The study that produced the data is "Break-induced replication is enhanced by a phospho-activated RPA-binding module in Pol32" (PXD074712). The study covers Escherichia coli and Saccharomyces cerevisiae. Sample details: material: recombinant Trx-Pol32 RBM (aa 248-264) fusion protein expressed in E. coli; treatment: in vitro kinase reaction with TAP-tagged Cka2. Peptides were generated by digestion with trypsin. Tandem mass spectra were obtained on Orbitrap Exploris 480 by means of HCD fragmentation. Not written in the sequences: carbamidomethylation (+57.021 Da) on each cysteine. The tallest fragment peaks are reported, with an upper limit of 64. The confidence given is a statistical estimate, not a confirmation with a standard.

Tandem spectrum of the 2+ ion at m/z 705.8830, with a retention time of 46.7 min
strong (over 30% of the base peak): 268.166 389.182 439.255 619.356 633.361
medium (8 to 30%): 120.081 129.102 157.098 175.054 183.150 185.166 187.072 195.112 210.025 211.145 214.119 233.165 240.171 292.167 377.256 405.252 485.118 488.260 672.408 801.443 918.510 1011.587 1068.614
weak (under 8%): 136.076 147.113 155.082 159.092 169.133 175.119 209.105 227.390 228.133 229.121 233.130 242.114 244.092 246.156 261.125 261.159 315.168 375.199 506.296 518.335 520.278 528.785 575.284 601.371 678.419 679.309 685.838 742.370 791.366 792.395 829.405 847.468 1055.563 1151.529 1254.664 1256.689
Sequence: GVGEGPIEAIIEAR
Certainty: confident, 99%
Chemical formula: C61H103N17O21
Error: +0.0 ppm
Bond coverage: 10 of 13
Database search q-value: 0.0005
Source protein: DNA polymerase III subunit alpha (dnaE, Q8X8X5)
Residues: 840-853
Taxon: Escherichia coli
Precursor neutral mass: 1409.751 Da
Residues the ladder does not order: G1-V2, P6-I7
What each peak is:
129.102	a2
157.098	b2
175.119	y1
214.119	b3
246.156	y2
375.199	y3
506.296	y9^2+
601.371	y5
672.408	y6
792.395	b9-H2O
801.443	y7
1011.587	y9
1068.614	y10
1254.664	y12